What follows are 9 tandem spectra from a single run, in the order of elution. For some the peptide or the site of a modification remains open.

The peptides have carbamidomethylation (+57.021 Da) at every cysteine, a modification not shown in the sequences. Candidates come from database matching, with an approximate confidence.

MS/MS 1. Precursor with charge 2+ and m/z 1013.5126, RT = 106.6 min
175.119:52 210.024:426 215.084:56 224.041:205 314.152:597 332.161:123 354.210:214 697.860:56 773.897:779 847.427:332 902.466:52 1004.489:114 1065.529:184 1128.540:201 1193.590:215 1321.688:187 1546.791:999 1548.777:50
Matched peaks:
ion	m/z
y1	175.119
y8	902.466
y9	1065.529
y10	1193.590
y11	1321.688
y13	1546.791
y13²⁺	773.897
y14²⁺	847.427
b3	332.161
b2-H2O	215.084
b3-H2O	314.152
precursor-NH3²⁺	1004.489
int(PQK)	354.210
Assignment: MTVFPQKQYAQTEQAVR selected as M+1
ID confidence: 90%
Mods: none
Share of listed intensity explained: 81%

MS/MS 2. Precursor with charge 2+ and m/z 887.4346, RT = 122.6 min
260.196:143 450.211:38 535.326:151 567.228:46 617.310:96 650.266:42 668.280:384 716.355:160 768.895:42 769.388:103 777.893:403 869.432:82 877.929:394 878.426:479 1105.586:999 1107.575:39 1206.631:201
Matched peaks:
ion	m/z
y2	260.196
y4	535.326
y10	1105.586
y11	1206.631
y14²⁺	777.893
b5	567.228
b6	668.280
y14-H2O²⁺	768.895
y14-NH3²⁺	769.388
b6-H2O	650.266
precursor-H2O²⁺	877.929
precursor-NH3²⁺	878.426
int(PNHT)	450.211
Assignment: MSPNHTPDTASVFQLK selected as M+1
ID confidence: 90%
Mods: none
Share of listed intensity explained: 90%

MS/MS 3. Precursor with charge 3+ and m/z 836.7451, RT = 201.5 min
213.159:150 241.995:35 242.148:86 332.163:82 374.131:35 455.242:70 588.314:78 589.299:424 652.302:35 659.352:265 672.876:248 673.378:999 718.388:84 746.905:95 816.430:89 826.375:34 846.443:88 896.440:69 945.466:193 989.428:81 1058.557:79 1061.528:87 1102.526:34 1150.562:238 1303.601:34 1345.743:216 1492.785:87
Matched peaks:
ion	m/z
y5	589.299
y7	816.430
y8	945.466
y9	1058.557
b8	826.375
b9	989.428
b10	1102.526
b13	1303.601
b13²⁺	652.302
b17²⁺	896.440
Assignment: QGGAHEVFYISGGFLEVQPN(deam)MVK
ID confidence: 75%
Also possible: QGGAHEVFYISGGFLEVQ(deam)PNMVK (5%)

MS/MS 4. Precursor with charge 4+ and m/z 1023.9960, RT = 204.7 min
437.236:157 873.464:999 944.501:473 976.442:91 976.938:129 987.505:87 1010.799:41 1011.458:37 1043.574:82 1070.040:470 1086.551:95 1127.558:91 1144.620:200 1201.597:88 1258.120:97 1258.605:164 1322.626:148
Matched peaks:
ion	m/z
y8	873.464
y8²⁺	437.236
y9	944.501
y10	1043.574
y11	1144.620
y21²⁺	1070.040
y22²⁺	1127.558
y24²⁺	1258.120
y25²⁺	1322.626
b8	987.505
b9	1086.551
b16²⁺	976.442
b16²⁺+i	976.938
Assignment: DKKDNCIIVCSIENFDPMGVHTGDSITVAPAQTLTDK selected as M+3
ID confidence: 70%
Also possible: DKKDNCIIVCSIEN(deam)FDPMGVHTGDSITVAPAQTLTDK selected as M+2 (15%)

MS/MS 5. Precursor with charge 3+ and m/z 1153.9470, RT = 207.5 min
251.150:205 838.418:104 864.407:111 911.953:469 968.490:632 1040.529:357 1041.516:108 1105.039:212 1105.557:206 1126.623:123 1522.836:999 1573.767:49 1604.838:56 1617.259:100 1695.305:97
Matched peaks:
ion	m/z
y14	1522.836
b2	251.150
b10	1040.529
b17²⁺	838.418
b18²⁺	911.953
b19²⁺	968.490
Assignment: HLGTVGGRFDPQGPAGQFIPGLEPLEGEIVIEK selected as M+2
ID confidence: 60%

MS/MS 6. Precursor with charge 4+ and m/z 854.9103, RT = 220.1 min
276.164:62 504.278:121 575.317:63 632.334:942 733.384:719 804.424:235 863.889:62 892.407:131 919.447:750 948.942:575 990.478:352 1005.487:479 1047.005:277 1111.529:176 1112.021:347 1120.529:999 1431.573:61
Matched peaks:
ion	m/z
y2	276.164
y4	504.278
y5	575.317
y6	632.334
y7	733.384
y8	804.424
y9	919.447
y10	990.478
b13	1431.573
b16²⁺	863.889
b17²⁺	892.407
b18²⁺	948.942
b19²⁺	1005.487
b21²⁺	1120.529
b20-H2O²⁺	1047.005
b21-H2O²⁺	1111.529
b21-NH3²⁺	1112.021
Assignment: DANSTEFDRNSGHPVVGLITEWADATGAVETR selected as M+1
ID confidence: 90%
Mods: none
Share of listed intensity explained: 100%

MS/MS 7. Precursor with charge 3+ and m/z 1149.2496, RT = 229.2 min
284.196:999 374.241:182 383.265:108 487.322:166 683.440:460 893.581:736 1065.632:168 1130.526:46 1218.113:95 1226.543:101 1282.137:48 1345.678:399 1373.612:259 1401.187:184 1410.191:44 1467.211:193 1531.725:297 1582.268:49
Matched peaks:
ion	m/z
y3	374.241
y4	487.322
y6	683.440
y8	893.581
y10	1065.632
y24²⁺	1345.678
y26²⁺	1467.211
y27²⁺	1531.725
b3	284.196
b4	383.265
y25-NH3²⁺	1401.187
Assignment: GLLVEDQGAQCVFLDEFKNSEGDPLPVIVQK selected as M+1
ID confidence: 45%
Also possible: GLLVEDQGAQCVFLEEFKNSDGDPLPVIVQK selected as M+1 (45%)

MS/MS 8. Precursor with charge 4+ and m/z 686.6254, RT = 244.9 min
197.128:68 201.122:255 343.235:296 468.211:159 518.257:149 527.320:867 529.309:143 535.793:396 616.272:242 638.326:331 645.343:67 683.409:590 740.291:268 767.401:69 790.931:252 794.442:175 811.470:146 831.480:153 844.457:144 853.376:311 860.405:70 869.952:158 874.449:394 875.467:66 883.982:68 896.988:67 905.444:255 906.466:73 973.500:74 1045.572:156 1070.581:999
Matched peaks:
ion	m/z
y3	343.235
y5	527.320
y7	683.409
y8	811.470
b10²⁺	645.343
y8-NH3	794.442
b4-NH3	468.211
b13-H2O²⁺	790.931
b14-H2O²⁺	883.982
Assignment: QQLDLYVCLRPVLWFQGVPSPVK selected as M+1
ID confidence: 60%

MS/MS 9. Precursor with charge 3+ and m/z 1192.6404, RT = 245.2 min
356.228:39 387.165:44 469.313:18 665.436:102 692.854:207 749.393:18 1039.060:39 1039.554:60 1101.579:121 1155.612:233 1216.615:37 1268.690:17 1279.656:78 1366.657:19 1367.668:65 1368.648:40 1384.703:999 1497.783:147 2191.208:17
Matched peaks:
ion	m/z
y10	1101.579
y11	1216.615
y13	1384.703
y13²⁺	692.854
y14	1497.783
y14²⁺	749.393
b5	469.313
b7	665.436
b21²⁺	1039.060
y13-NH3	1367.668
int(KAGV)	356.228
b21²⁺+i	1039.554
Assignment: IKAGVPVPLVEAAIVDGEGNFLPADGETQGELVLR selected as M+2
ID confidence: 30%
Also possible: IKAGVPVPLVEAAIVDGEGN(deam)FLPADGETQGELVLR selected as M+1 (25%); IKAGVPVPLVEAAIIDGDGNFLPADGETQGELVLR selected as M+2 (5%)

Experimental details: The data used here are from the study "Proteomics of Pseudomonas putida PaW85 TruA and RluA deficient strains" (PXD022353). In terms of species, the sample is from Pseudomonas putida KT2440. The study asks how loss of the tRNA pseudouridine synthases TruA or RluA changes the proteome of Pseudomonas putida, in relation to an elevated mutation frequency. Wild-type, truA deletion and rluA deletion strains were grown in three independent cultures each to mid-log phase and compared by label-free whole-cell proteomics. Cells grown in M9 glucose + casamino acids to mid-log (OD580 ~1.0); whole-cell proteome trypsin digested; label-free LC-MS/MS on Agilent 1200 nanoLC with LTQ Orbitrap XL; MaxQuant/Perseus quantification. Conditions of this sample: strain: PaW85 (KT2440 isogenic); material: whole cells; genotype: rluA deletion; medium: M9 glucose + casamino acids; time: mid-log phase. Digestion: trypsin. Spectra were acquired on LTQ Orbitrap XL.